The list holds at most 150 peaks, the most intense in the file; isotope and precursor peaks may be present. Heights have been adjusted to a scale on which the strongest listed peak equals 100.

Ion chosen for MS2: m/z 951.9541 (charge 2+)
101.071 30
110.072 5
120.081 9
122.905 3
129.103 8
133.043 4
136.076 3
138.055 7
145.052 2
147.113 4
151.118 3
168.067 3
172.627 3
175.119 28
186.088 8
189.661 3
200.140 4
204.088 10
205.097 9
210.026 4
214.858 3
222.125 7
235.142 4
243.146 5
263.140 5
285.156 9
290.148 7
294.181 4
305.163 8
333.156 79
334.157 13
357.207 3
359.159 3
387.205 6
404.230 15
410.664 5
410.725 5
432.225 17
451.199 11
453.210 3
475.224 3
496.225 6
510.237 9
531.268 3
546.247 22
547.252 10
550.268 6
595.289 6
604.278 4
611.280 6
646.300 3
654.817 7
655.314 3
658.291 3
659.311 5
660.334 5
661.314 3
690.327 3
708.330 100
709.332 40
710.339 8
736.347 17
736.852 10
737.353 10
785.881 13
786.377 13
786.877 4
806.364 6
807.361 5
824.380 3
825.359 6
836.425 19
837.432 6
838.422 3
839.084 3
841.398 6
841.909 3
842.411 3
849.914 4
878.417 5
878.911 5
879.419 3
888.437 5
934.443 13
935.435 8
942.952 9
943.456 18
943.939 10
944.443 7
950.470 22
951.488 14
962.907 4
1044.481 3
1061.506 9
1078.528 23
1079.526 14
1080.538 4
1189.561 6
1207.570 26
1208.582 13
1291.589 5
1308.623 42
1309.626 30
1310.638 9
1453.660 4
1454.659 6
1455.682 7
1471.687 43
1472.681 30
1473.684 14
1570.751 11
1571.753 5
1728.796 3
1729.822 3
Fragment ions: 175.119: y1 +R | 290.148: y2 +D | 453.210: y3 +Y | 510.237: y4 +G | 611.280: y5 +T | 708.330: y6 +P | 836.425: y7 +K | 1078.528: y9 +QN | 1207.570: y10 +E | 1308.623: y11 +T | 654.817: y11(2+) | 1471.687: y12 +Y | 736.347: y12(2+) | 1570.751: y13 +V | 785.881: y13(2+) | 849.914: y14(2+) +Q | 878.417: y15(2+) +G | 205.097: b2 +FG | 333.156: b3 +Q | 432.225: b4 +V | 595.289: b5 +Y | 1728.796: b15 | 690.327: y6-H2O | 1061.506: y9-NH3 | 1189.561: y10-H2O | 1291.589: y11-NH3 | 646.300: y11-NH3(2+) | 1453.660: y12-H2O | 1454.659: y12-NH3 | 841.398: y14-NH3(2+) | 935.435: b8-H2O | 305.163: a3 | 404.230: a4 | 942.952: precursor-H2O(2+) | 943.456: precursor-NH3(2+) | 186.088: int GQ | 235.142: int VY-CO | 243.146: int NK | 263.140: int VY | 285.156: int GQV | 359.159: int TEQ | 101.071: immonium Q | 120.081: immonium F | 136.076: immonium Y | 334.157: b3 iso1 | 655.314: y11(2+) iso1 | 709.332: y6 iso1 | 710.339: y6 iso2 | 736.852: y12(2+) iso1 | 737.353: y12(2+) iso2 | 786.377: y13(2+) iso1 | 786.877: y13(2+) iso2 | 837.432: y7 iso1 | 878.911: y15(2+) iso1 | 879.419: y15(2+) iso2 | 1079.526: y9 iso1 | 1080.538: y9 iso2 | 1208.582: y10 iso1 | 1309.626: y11 iso1 | 1310.638: y11 iso2 | 1472.681: y12 iso1 | 1473.684: y12 iso2 | 1571.753: y13 iso1
Putative peptide: FGQVYTEQNKPTGYDR
Assignment confidence: near certain, 99%
Next best: -
PTMs: none | Theoretical neutral mass: 1901.8908 Da | Mass error: +1.5 ppm | Share of listed intensity explained: 75% | Bonds covered: 14 of 15 | Protein match: Dolichyl-diphosphooligosaccharide--protein glycosyltransferase subunit STT3A (DPMN_022692, A0A9D4NMX3) | Position in protein: 654-669 | Order taken from the database: Q8-N9

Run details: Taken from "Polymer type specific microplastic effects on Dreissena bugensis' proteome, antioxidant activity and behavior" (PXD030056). Sample from Dreissena rostriformis bugensis. Conditions of this sample: material: digestive gland. Digestion of the proteins employed trypsin. Acquisition was done on Q Exactive HF-X.